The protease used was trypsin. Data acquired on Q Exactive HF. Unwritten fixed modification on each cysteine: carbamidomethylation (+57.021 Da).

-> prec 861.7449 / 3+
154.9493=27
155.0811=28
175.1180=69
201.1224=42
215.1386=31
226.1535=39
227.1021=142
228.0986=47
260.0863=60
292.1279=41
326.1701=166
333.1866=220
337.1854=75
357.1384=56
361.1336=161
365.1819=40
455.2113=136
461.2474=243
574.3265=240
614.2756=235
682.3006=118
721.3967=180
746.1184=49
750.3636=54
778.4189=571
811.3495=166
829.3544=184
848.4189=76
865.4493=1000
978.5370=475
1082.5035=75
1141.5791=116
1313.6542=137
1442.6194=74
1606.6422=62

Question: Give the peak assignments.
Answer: 865.4493 = y8, 778.4189 = y7, 978.5370 = y9, 461.2474 = y4, 574.3265 = y5, 333.1866 = y3, 829.3544 = b8, 721.3967 = y6, 811.3495 = b8-H2O, 326.1701 = PEV internal, 361.1336 = TSGD internal, 227.1021 = PE internal, 1313.6542 = y12, 455.2113 = PEVE internal, 682.3006 = b7-H2O, 1141.5791 = y10, 848.4189 = y8-NH3, 1082.5035 = b11, 1442.6194 = b15, 175.1180 = y1, 260.0863 = SGD internal, 357.1384 = b4-H2O, 201.1224 = VT internal, 292.1279 = SGF internal, 155.0811 = PG internal

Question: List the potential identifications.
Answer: {"EGTSPEVEPGVTSGDYLSGFIQGTR": "secure, 99%"}

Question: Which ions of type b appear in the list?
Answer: b8, b11 and b15.